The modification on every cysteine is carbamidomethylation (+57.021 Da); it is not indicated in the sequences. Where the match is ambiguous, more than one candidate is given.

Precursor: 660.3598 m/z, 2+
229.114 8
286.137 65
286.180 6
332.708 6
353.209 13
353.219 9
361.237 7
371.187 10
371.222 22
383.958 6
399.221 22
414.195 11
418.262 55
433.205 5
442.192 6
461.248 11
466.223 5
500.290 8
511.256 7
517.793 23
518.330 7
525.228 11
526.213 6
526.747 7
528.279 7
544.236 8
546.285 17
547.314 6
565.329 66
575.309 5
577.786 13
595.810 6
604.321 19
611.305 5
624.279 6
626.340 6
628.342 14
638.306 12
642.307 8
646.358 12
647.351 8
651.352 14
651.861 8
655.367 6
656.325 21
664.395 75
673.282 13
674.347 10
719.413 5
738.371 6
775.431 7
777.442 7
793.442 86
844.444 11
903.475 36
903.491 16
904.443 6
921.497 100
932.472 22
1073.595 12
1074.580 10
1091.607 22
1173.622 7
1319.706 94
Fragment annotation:
361.237 → y3
418.262 → y4
565.329 → y5
664.395 → y6
332.708 → y6++
793.442 → y7
921.497 → y8
461.248 → y8++
517.793 → y9++
1091.607 → y10
229.114 → b2
286.137 → b3
399.221 → b4
656.325 → b6
1173.622 → b11
547.314 → y5-H2O
775.431 → y7-H2O
903.491 → y8-H2O
1073.595 → y10-H2O
1074.580 → y10-NH3
638.306 → b6-H2O
738.371 → b7-NH3
651.352 → precursor-H2O++
651.861 → precursor-NH3++
1319.706 → precursor
371.187 → int LQE
414.195 → int DGLQ
433.205 → int EVFG
Leading candidate: LDGLQEVFGLTK
ID confidence: near certain, 99%
Mods: none
Molecular formula: C60H98N14O19
Mass error: -6.2 ppm
Measured neutral mass: 1318.705 Da
Residues the ladder does not order: L1-D2, L10-T11

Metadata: The proteins underwent trypsin digestion.